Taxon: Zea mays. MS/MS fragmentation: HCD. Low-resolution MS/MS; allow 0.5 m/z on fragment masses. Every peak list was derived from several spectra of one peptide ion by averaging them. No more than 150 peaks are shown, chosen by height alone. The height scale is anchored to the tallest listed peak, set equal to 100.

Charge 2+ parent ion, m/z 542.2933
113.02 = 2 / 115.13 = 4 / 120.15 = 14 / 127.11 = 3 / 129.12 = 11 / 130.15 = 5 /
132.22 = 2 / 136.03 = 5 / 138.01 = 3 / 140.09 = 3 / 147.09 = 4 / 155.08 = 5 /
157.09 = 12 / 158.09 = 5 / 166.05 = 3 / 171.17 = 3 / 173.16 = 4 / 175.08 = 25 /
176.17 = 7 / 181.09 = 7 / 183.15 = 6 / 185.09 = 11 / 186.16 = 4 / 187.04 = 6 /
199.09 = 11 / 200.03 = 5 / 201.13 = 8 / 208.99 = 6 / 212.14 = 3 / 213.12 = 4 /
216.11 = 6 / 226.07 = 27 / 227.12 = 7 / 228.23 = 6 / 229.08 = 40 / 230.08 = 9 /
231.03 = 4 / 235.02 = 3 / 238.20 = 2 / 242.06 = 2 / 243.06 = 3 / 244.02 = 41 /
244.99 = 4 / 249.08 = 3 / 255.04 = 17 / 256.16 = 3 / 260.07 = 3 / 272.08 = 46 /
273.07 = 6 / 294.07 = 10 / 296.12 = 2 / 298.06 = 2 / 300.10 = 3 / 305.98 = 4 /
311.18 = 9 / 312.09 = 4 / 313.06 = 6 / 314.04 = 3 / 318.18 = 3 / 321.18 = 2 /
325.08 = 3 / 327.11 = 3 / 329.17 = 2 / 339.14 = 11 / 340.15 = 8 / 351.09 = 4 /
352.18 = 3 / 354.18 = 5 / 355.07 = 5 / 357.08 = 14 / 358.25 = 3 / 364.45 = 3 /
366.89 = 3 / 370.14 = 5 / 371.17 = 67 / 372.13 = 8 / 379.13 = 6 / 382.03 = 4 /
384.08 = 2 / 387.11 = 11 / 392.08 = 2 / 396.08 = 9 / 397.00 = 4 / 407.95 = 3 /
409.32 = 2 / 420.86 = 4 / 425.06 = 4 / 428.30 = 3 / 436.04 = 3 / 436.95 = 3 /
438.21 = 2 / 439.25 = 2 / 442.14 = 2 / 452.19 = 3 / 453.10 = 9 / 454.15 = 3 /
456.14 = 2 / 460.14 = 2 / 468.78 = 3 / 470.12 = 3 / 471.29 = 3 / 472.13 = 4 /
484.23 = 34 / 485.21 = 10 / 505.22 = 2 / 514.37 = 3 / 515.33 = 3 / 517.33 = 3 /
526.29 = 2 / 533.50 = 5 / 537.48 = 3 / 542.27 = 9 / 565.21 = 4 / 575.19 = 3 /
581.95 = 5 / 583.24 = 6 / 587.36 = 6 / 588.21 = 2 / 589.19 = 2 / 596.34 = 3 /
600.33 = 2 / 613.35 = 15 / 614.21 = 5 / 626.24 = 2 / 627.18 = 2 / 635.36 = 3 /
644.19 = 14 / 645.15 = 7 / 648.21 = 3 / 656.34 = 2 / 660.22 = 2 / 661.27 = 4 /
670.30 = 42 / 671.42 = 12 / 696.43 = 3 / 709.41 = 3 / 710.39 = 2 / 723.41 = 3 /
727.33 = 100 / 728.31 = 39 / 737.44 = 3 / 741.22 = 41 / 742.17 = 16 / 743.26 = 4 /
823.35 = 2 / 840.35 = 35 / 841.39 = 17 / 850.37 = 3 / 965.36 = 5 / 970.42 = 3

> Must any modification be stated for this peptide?
No, nothing to report.

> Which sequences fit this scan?
ENLGGEIVPR
Match probability: 0.99

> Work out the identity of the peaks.
y1-H2O at 157.09, y1 at 175.08, b2-H2O at 226.07, b2 at 244.02, y2-NH3 at 255.04, y2 at 272.08, b3-H2O at 339.14, y3-NH3 at 354.18, b3 at 357.08, b3 isotope at 358.25, y3 at 371.17, y3 isotope at 372.13, b4-H2O at 396.08, b5-H2O at 453.10, y4 at 484.23, y4 isotope at 485.21, y5 at 613.35, y5 isotope at 614.21, y6 at 670.30, y6 isotope at 671.42, y7 at 727.33, y7 isotope at 728.31, y8 at 840.35, y8 isotope at 841.39